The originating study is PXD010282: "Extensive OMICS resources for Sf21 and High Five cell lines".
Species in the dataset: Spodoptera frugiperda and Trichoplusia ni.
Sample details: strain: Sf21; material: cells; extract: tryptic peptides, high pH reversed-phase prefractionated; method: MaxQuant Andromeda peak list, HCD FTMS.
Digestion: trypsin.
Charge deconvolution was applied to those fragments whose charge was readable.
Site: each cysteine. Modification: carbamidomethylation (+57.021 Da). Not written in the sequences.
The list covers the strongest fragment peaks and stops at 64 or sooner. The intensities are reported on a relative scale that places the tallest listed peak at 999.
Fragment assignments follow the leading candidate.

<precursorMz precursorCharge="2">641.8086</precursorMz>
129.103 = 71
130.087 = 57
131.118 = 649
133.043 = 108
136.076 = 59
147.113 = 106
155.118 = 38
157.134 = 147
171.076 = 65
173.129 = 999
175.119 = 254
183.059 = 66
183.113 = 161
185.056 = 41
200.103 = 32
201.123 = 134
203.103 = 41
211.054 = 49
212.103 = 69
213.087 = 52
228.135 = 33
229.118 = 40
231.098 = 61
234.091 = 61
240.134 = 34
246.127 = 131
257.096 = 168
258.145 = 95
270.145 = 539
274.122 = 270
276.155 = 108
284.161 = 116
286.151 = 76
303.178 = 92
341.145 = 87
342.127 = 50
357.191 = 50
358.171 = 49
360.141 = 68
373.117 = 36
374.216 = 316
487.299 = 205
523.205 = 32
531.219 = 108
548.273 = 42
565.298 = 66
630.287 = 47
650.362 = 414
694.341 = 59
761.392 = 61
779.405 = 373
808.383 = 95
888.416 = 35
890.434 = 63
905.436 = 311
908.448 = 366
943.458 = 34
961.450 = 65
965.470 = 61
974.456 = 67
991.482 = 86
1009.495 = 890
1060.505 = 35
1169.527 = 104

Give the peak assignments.
y1	175.119
y2	303.178
y3	374.216
y4	487.299
y5	650.362
y6	779.405
y7	908.448
y8	1009.495
y9	1169.527
b2	274.122
y2-NH3	286.151
y3-NH3	357.191
y6-H2O	761.392
y7-H2O	890.434
y8-H2O	991.482
a2	246.127
int AQ	200.103
int TE-CO	203.103
int TE-H2O	213.087
int TE	231.098
int TEE-H2O	342.127
int TEE	360.141
int TEEY	523.205
Imm-C(cam)	133.043
Imm-Y	136.076

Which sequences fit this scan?
LCTEEYLAQR (prob. 0.99)

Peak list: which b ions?
b2.

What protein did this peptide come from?
COX assembly mitochondrial protein (LOC118281831, A0A2H1VXG6, Spodoptera frugiperda), residues 93 to 102.